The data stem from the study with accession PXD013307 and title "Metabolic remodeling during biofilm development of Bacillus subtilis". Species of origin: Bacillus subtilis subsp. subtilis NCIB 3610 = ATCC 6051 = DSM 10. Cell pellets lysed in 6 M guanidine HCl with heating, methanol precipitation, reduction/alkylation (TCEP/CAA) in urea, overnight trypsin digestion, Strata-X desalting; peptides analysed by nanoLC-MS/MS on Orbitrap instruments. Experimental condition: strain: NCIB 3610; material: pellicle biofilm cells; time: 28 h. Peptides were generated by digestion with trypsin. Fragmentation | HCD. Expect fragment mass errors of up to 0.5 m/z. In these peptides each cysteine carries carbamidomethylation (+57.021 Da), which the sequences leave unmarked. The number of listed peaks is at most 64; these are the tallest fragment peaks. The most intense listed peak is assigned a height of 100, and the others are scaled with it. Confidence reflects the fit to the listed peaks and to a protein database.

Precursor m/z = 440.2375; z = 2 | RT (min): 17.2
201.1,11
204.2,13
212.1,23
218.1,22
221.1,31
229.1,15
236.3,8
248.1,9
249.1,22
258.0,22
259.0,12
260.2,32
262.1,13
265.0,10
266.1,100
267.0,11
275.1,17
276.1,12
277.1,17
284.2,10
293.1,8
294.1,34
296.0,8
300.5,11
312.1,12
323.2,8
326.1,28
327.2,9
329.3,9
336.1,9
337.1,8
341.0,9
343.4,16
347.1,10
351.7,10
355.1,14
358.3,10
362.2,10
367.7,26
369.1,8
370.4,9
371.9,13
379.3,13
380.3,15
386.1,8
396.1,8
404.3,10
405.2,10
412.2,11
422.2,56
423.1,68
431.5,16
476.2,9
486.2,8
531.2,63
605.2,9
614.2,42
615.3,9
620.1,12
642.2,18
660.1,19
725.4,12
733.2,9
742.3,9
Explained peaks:
260.2  y_2
614.2  y_6
742.3  y_7
266.1  b_2
733.2  b_7
248.1  b_2-H2O
249.1  b_2-NH3
431.5  parent-H2O++
615.3  y_6 iso1
Best candidate: HQPAADLK [0.95]
Modified residues: none
Molecular formula: C38H62N12O12
Protein: Transcriptional activator RocR (rocR, P38022)
Protein's organism: Bacillus subtilis
Neutral mass: 878.460 Da